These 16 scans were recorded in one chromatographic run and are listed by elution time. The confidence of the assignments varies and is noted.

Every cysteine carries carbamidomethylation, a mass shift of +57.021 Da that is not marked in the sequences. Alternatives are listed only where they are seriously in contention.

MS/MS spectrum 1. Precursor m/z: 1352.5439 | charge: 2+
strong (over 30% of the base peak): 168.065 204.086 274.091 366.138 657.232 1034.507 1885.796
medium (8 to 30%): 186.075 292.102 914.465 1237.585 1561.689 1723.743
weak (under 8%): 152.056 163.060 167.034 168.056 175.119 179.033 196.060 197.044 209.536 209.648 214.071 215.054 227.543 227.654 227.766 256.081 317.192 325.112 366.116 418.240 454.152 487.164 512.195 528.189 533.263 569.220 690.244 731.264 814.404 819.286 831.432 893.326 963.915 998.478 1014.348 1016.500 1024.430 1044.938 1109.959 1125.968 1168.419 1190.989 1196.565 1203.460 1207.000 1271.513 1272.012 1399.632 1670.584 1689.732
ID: AINDTAAR with an N-glycan of about 1873 Da, composition not settled
Reliability: 90%
Could also be: none found
Interpreted peaks: 204.086 = HexNAc, 366.138 = HexHexNAc, 168.065 = HexNAc-2H2O, 274.091 = NeuAc-H2O, 657.232 = HexHexNAcNeuAc, 1034.507 = Y1, 186.075 = HexNAc-H2O, 292.102 = NeuAc, 1723.743 = Y5, 1237.585 = Y2, 1561.689 = Y4, 418.240 = y4, 1399.632 = Y3, 528.189 = Hex2HexNAc, 175.119 = y1, 831.432 = Y0, 317.192 = y3, 533.263 = y5

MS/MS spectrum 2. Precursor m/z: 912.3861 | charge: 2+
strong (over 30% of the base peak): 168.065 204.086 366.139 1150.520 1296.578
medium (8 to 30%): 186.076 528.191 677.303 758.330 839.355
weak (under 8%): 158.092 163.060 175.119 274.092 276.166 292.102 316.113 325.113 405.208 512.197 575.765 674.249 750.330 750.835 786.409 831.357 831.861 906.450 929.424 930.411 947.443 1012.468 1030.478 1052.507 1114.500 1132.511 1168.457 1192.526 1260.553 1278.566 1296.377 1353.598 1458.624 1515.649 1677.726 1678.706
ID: EDALNETR plus an N-glycan near 876 Da; its composition is open
Reliability: 90%
Could also be: none found
Interpreted peaks: 204.086 = HexNAc, 1150.520 = Y1, 1296.578 = Y1+Fuc, 168.065 = HexNAc-2H2O, 366.139 = HexHexNAc, 186.076 = HexNAc-H2O, 758.330 = Y3 2+, 839.355 = Y4 2+, 528.191 = Hex2HexNAc, 677.303 = Y2 2+, 947.443 = Y0, 276.166 = y2, 1515.649 = Y3, 1353.598 = Y2, 175.119 = y1, 575.765 = Y1 2+, 1677.726 = Y4, 316.113 = b3, 512.197 = HexHexNAcFuc, 750.835 = Y2+Fuc 2+ isotope, 158.092 = y1-NH3, 750.330 = Y2+Fuc 2+, 405.208 = y3

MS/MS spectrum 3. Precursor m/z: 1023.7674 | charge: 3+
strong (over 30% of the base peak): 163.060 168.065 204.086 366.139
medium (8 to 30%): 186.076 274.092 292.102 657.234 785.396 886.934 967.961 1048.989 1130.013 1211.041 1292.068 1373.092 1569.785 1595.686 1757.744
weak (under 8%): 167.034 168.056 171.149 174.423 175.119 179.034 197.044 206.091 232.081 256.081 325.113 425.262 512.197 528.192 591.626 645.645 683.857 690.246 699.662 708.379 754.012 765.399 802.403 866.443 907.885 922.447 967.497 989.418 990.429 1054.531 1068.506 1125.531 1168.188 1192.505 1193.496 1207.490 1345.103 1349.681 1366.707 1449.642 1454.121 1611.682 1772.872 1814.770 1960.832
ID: VVNSTTGPGEHLR, glycosylated (about 1703 Da of glycan, composition uncertain)
Reliability: 90%
Could also be: none found
Interpreted peaks: 204.086 = HexNAc, 366.139 = HexHexNAc, 168.065 = HexNAc-2H2O, 785.396 = Y1 2+, 1569.785 = Y1, 186.076 = HexNAc-H2O, 967.961 = Y3 2+, 886.934 = Y2 2+, 1130.013 = Y5 2+, 1048.989 = Y4 2+, 1366.707 = Y0, 528.192 = Hex2HexNAc, 591.626 = Y2 3+, 175.119 = y1, 645.645 = Y3 3+, 699.662 = Y4 3+, 866.443 = y8, 765.399 = y7, 683.857 = Y0 2+, 171.149 = a2, 708.379 = y6, 425.262 = y3, 1772.872 = Y2, 967.497 = y9, 1054.531 = y10

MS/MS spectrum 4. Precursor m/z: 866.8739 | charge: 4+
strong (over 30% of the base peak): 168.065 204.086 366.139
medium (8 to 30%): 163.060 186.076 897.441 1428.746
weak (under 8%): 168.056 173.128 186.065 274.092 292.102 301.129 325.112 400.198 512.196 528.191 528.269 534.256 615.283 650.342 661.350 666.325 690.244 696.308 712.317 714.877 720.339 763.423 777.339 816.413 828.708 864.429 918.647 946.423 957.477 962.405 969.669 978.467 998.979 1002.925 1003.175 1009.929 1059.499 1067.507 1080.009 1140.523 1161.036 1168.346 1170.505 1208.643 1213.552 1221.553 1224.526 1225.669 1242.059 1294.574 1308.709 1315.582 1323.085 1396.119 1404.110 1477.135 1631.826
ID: YHVLHINTTK plus an N-glycan near 2239 Da; its composition is open
Reliability: 90%
Could also be: none found
Interpreted peaks: 204.086 = HexNAc, 366.139 = HexHexNAc, 168.065 = HexNAc-2H2O, 186.076 = HexNAc-H2O, 1428.746 = Y1, 897.441 = Y3 2+, 816.413 = Y2 2+, 978.467 = Y4 2+, 1059.499 = Y5 2+, 714.877 = Y1 2+, 512.196 = HexHexNAcFuc, 528.191 = Hex2HexNAc, 1225.669 = Y0, 650.342 = b5, 1631.826 = Y2, 763.423 = b6, 301.129 = b2, 400.198 = b3

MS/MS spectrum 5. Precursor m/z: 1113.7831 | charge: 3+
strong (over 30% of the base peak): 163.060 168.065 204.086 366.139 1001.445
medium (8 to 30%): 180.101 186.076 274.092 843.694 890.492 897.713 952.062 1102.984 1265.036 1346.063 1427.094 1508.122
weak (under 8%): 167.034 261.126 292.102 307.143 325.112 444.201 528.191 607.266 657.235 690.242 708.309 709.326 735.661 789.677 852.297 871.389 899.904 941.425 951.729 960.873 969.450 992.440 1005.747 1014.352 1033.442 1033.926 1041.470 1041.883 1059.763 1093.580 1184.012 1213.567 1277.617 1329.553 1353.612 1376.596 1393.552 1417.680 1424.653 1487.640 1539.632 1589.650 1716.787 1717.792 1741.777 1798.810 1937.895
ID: LM(+15.99)STEASQNITYHCK carrying about 1541 Da of N-glycan of unsettled composition
Reliability: 90%
Could also be: none found
Interpreted peaks: 204.086 = HexNAc, 366.139 = HexHexNAc, 168.065 = HexNAc-2H2O, 1001.445 = Y1 2+, 186.076 = HexNAc-H2O, 1102.984 = Y2 2+, 1346.063 = Y5 2+, 897.713 = Y5 3+, 843.694 = Y4 3+, 1265.036 = Y4 2+, 1184.012 = Y3 2+, 528.191 = Hex2HexNAc, 708.309 = y5, 444.201 = y3, 789.677 = Y3 3+, 899.904 = Y0 2+, 307.143 = y2, 1798.810 = Y0, 261.126 = b2, 735.661 = Y2 3+, 607.266 = y4

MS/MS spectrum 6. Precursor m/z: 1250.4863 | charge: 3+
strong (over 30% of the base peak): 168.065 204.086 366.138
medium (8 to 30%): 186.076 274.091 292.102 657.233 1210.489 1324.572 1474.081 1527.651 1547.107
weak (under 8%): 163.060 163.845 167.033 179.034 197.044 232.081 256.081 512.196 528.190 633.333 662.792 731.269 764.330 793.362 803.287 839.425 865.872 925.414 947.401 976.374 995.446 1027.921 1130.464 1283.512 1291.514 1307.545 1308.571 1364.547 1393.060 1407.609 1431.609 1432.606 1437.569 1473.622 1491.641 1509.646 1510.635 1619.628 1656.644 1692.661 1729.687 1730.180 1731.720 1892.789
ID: N(+2424.87)GSAAMCHFTTK
Reliability: 90%
Could also be: none found
Explained intensity: 80%
Interpreted peaks: 204.086 = HexNAc, 366.138 = HexHexNAc, 168.065 = HexNAc-2H2O, 274.091 = NeuAc-H2O, 186.076 = HexNAc-H2O, 1527.651 = Y1, 657.233 = HexHexNAcNeuAc, 292.102 = NeuAc, 1324.572 = Y0, 512.196 = HexHexNAcFuc, 528.190 = Hex2HexNAc, 764.330 = Y1 2+, 1027.921 = Y4 2+, 865.872 = Y2 2+, 633.333 = y5, 1892.789 = Y3, 793.362 = y6, 976.374 = b9, 662.792 = Y0 2+, 995.446 = y8

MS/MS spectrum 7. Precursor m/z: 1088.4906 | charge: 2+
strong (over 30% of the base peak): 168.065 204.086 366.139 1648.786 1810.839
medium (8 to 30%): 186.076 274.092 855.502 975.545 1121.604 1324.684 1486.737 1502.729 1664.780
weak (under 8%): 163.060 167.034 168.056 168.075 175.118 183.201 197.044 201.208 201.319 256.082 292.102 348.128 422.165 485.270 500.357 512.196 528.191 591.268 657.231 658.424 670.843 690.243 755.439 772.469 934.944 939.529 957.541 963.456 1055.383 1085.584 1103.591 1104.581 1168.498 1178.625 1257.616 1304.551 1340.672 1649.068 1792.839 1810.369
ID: NGTLVIR carrying about 1404 Da of N-glycan of unsettled composition
Reliability: 90%
Could also be: none found
Interpreted peaks: 366.139 = HexHexNAc, 204.086 = HexNAc, 168.065 = HexNAc-2H2O, 186.076 = HexNAc-H2O, 1121.604 = Y1+Fuc, 975.545 = Y1, 1664.780 = Y5, 1502.729 = Y4, 1324.684 = Y2+Fuc, 528.191 = Hex2HexNAc, 1178.625 = Y2, 1340.672 = Y3, 175.118 = y1, 772.469 = Y0, 512.196 = HexHexNAcFuc, 658.424 = y6, 670.843 = Y3 2+, 485.270 = b5, 500.357 = y4

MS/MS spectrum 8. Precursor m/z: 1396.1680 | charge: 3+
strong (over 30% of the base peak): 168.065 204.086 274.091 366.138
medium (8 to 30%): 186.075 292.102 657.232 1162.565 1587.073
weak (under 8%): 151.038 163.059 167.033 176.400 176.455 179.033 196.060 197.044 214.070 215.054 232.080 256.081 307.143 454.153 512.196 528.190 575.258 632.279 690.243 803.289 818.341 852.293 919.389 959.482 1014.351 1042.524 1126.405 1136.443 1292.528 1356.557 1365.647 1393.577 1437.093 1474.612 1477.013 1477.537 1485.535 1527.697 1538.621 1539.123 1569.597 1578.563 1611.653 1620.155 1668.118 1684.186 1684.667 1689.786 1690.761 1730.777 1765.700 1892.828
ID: NANGSYTCEECDSSCVGCTGEGPGNCK carrying about 1216 Da of N-glycan of unsettled composition
Reliability: 90%
Could also be: none found
Interpreted peaks: 204.086 = HexNAc, 366.138 = HexHexNAc, 168.065 = HexNAc-2H2O, 186.075 = HexNAc-H2O, 1587.073 = Y1 2+, 528.190 = Hex2HexNAc, 1136.443 = y11, 632.279 = y6, 575.258 = y5, 919.389 = y9, 1485.535 = Y0 2+, 818.341 = y8, 307.143 = y2, 1126.405 = b10, 1569.597 = y15

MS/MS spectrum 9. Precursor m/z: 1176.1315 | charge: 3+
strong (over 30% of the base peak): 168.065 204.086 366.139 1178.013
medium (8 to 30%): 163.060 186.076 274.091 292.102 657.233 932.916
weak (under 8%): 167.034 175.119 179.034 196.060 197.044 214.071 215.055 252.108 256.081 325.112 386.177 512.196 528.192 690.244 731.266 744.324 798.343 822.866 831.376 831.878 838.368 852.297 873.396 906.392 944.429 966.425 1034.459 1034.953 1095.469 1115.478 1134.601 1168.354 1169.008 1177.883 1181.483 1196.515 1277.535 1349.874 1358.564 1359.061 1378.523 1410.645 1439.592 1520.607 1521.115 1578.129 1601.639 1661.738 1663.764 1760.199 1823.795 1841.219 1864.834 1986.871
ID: NHTITEQPMCFQR plus an N-glycan near 1865 Da; its composition is open
Reliability: 90%
Could also be: none found
Interpreted peaks: 204.086 = HexNAc, 366.139 = HexHexNAc, 168.065 = HexNAc-2H2O, 186.076 = HexNAc-H2O, 932.916 = Y1 2+, 528.192 = Hex2HexNAc, 1196.515 = y9, 831.878 = Y0 2+ isotope, 1661.738 = Y0, 1864.834 = Y1, 838.368 = y6, 1277.535 = Y5 2+, 1115.478 = Y3 2+, 831.376 = Y0 2+, 175.119 = y1, 1095.469 = y8, 1410.645 = y11, 252.108 = b2, 744.324 = b12 2+, 966.425 = y7

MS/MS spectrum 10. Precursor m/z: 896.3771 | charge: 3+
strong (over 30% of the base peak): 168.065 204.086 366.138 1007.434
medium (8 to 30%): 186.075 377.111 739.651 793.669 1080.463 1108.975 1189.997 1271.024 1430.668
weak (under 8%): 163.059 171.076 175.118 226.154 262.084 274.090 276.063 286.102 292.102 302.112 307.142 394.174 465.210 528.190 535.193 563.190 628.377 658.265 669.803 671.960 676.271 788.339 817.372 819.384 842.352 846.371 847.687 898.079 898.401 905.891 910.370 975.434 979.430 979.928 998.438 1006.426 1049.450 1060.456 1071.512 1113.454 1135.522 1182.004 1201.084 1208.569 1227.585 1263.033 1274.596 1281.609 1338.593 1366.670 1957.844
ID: TCDWLPKPNM(+15.99)SASCK with an N-glycan of about 876 Da, composition not settled
Reliability: 90%
Could also be: none found
Interpreted peaks: 204.086 = HexNAc, 168.065 = HexNAc-2H2O, 1007.434 = Y1 2+, 366.138 = HexHexNAc, 186.075 = HexNAc-H2O, 1080.463 = Y1+Fuc 2+, 1189.997 = Y3 2+, 377.111 = b3, 1108.975 = Y2 2+, 739.651 = Y2 3+, 1271.024 = Y4 2+, 793.669 = Y3 3+, 528.190 = Hex2HexNAc, 262.084 = b2, 226.154 = int. PK, 676.271 = b5, 535.193 = a4, 563.190 = b4, 905.891 = Y0 2+, 846.371 = y14-H2O 2+, 1182.004 = Y2+Fuc 2+, 847.687 = Y4 3+, 910.370 = y8, 788.339 = Y2+Fuc 3+, 1135.522 = y10, 394.174 = y3, 302.112 = int. DW, 307.142 = y2, 671.960 = Y1 3+, 276.063 = int. CD, 465.210 = y4, 658.265 = b5-H2O

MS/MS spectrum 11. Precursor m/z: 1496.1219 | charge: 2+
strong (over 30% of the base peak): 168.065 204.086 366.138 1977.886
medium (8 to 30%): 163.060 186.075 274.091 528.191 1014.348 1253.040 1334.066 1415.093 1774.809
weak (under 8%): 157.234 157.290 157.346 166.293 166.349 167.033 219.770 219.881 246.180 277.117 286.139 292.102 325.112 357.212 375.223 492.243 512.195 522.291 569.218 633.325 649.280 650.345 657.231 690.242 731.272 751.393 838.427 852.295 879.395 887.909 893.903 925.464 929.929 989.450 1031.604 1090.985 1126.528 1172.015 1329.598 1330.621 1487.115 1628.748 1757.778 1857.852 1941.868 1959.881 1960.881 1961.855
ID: FSDGLESNSSTQFEVK plus an N-glycan near 1216 Da; its composition is open
Reliability: 90%
Could also be: none found
Interpreted peaks: 204.086 = HexNAc, 1977.886 = Y1, 168.065 = HexNAc-2H2O, 366.138 = HexHexNAc, 186.075 = HexNAc-H2O, 1334.066 = Y5 2+, 528.191 = Hex2HexNAc, 1253.040 = Y4 2+, 1774.809 = Y0, 989.450 = Y1 2+, 1090.985 = Y2 2+, 522.291 = y4, 1172.015 = Y3 2+, 246.180 = y2, 925.464 = y8, 838.427 = y7, 751.393 = y6, 887.909 = Y0 2+, 650.345 = y5, 649.280 = b6, 1126.528 = y10, 375.223 = y3, 357.212 = y3-H2O, 277.117 = int. FE, 286.139 = int. DGL, 633.325 = y5-NH3

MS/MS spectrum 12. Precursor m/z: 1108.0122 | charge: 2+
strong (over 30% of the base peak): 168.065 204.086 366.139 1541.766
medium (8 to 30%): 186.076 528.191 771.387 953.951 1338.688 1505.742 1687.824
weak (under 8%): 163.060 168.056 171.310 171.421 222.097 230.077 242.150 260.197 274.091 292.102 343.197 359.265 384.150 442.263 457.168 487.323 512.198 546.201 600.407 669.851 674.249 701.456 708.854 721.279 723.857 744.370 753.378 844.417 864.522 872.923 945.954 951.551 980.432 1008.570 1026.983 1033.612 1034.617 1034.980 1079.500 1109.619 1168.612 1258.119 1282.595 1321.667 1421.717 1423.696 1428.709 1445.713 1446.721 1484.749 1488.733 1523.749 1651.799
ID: NDTGSYTLQVIK with an N-glycan of about 876 Da, composition not settled
Reliability: 90%
Could also be: none found
Interpreted peaks: 204.086 = HexNAc, 1541.766 = Y1, 168.065 = HexNAc-2H2O, 366.139 = HexHexNAc, 1338.688 = Y0, 1687.824 = Y1+Fuc, 528.191 = Hex2HexNAc, 186.076 = HexNAc-H2O, 771.387 = Y1 2+, 953.951 = Y3 2+, 1034.980 = Y4 2+, 872.923 = Y2 2+, 1109.619 = y10, 1008.570 = y9, 487.323 = y4, 260.197 = y2, 701.456 = y6, 600.407 = y5, 1079.500 = b10, 980.432 = b9, 230.077 = b2, 844.417 = Y1+Fuc 2+, 359.265 = y3, 721.279 = b7-H2O, 669.851 = Y0 2+, 242.150 = int. LQ, 864.522 = y7, 512.198 = HexHexNAcFuc, 951.551 = y8, 343.197 = int. TLQ, 945.954 = Y2+Fuc 2+, 457.168 = b5-H2O, 442.263 = int. TLQV

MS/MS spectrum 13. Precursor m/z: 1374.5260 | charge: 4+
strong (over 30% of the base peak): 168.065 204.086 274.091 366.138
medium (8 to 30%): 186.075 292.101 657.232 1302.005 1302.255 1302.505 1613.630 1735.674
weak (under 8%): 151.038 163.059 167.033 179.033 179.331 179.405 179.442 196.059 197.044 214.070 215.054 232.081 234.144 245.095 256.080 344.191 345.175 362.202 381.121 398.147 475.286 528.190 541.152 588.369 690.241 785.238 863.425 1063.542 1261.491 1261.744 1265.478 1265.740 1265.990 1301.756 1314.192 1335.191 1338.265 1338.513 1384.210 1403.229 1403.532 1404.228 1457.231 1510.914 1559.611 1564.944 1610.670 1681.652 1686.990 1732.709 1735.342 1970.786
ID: YGCCPM(+15.99)PN(+1694.60)ATCCSDHLHCCPQDTVCDLIQSK
Reliability: 90%
Could also be: none found
Explained intensity: 65%
Interpreted peaks: 204.086 = HexNAc, 366.138 = HexHexNAc, 168.065 = HexNAc-2H2O, 274.091 = NeuAc-H2O, 186.075 = HexNAc-H2O, 657.232 = HexHexNAcNeuAc, 292.101 = NeuAc, 528.190 = Hex2HexNAc, 1335.191 = Y1 3+, 588.369 = y5, 1063.542 = y9, 362.202 = y3, 381.121 = b3, 785.238 = b6, 1564.944 = Y5 3+, 345.175 = y3-NH3, 234.144 = y2, 863.425 = y7, 344.191 = y3-H2O, 1510.914 = Y4 3+, 245.095 = int. PM(+15.99), 475.286 = y4, 541.152 = b4

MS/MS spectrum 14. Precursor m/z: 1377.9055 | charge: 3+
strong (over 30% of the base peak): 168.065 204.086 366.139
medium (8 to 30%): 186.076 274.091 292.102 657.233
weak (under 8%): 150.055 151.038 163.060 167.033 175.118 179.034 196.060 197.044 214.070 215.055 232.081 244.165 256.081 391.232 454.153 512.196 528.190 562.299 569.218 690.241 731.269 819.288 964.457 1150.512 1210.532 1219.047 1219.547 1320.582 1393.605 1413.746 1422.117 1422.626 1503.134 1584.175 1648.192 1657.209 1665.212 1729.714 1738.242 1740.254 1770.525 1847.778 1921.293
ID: QLSCVANQN(+1694.60)GSQADCELGNPFK
Reliability: 90%
Could also be: none found
Explained intensity: 87%
Interpreted peaks: 204.086 = HexNAc, 366.139 = HexHexNAc, 168.065 = HexNAc-2H2O, 274.091 = NeuAc-H2O, 186.076 = HexNAc-H2O, 657.233 = HexHexNAcNeuAc, 292.102 = NeuAc, 528.190 = Hex2HexNAc, 1320.582 = Y1 2+, 512.196 = HexHexNAcFuc, 1665.212 = Y5 2+, 1584.175 = Y4 2+, 391.232 = y3, 1422.626 = y13, 1219.547 = Y0 2+ isotope, 562.299 = y5, 1503.134 = Y3 2+, 1393.605 = Y1+Fuc 2+, 1422.117 = Y2 2+, 1150.512 = y10, 964.457 = y8, 1219.047 = Y0 2+

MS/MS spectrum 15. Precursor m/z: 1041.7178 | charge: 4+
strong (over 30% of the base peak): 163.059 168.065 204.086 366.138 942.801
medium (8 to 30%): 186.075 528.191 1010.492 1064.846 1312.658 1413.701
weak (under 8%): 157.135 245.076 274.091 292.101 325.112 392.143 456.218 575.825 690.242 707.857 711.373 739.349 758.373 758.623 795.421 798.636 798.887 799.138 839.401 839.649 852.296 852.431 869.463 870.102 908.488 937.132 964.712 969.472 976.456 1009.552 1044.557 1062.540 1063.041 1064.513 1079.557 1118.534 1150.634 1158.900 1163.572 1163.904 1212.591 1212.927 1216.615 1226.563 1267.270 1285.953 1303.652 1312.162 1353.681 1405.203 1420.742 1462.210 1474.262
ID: NNGTLYAYIFLHHAGVLPWHDGK, glycosylated (about 1541 Da of glycan, composition uncertain)
Reliability: 90%
Could also be: none found
Interpreted peaks: 204.086 = HexNAc, 942.801 = Y1 3+, 366.138 = HexHexNAc, 168.065 = HexNAc-2H2O, 1413.701 = Y1 2+, 186.075 = HexNAc-H2O, 1064.846 = Y3 3+ isotope, 1312.658 = Y0 2+ isotope, 1010.492 = b9, 528.191 = Hex2HexNAc, 1312.162 = Y0 2+, 1064.513 = Y3 3+, 739.349 = y6, 799.138 = Y3 4+ 2nd isotope, 1118.534 = Y4 3+, 798.887 = Y3 4+ isotope, 1063.041 = y18 2+ isotope, 456.218 = y4, 1353.681 = y12, 1079.557 = y10, 798.636 = Y3 4+, 1216.615 = y11, 1062.540 = y18 2+, 852.431 = y7

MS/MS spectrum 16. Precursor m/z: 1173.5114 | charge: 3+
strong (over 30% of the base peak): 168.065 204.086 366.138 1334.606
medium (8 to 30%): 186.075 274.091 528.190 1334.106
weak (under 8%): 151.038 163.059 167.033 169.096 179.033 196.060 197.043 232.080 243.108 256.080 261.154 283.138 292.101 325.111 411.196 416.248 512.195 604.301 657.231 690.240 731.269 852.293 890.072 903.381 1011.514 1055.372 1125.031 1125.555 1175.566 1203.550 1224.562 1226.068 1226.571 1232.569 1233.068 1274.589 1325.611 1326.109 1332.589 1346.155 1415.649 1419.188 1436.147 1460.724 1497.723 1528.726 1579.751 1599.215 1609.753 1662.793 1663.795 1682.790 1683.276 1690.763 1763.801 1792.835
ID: no confident match

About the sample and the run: The peptides result from digestion with trypsin. Precursors were fragmented using HCD.